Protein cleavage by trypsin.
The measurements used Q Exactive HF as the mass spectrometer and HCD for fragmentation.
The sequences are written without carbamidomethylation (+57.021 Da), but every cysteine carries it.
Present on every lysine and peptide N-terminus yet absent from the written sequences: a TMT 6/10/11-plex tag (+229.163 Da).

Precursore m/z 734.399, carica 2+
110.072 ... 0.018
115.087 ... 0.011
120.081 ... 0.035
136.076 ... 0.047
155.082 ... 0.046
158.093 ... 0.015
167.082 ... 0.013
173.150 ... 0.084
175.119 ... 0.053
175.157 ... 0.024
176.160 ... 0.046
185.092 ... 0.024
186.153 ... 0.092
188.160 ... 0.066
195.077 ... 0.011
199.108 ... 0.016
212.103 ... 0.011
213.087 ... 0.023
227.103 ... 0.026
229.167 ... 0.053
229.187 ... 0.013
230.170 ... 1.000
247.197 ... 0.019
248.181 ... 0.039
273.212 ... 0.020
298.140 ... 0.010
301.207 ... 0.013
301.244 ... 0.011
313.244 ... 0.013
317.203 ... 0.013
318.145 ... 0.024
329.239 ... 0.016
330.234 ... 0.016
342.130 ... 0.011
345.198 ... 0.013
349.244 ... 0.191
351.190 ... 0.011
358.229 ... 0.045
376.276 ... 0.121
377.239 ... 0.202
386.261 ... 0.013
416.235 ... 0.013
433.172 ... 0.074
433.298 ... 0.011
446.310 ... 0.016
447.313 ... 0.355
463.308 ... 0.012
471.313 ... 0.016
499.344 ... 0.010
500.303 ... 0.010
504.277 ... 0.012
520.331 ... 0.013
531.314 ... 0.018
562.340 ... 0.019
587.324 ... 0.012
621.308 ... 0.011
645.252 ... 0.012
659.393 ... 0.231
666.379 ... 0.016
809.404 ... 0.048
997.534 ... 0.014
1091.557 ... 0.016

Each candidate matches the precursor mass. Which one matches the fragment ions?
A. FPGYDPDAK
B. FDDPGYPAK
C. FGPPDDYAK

Selected: A, FPGYDPDAK. The number of matched b and y ions is 8 for A, 4 for B and 5 for C.

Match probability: 99%
What each peak is: 120.081 (immonium F), 136.076 (immonium Y), 230.170 (whole tag), 318.145 (int. PGY), 349.244 (a1), 376.276 (y1), 377.239 (b1), 433.172 (int. PGYD), 447.313 (y2), 531.314 (b3), 562.340 (y3), 645.252 (int. PGYDPD), 659.393 (y4), 809.404 (b5), 1091.557 (y8)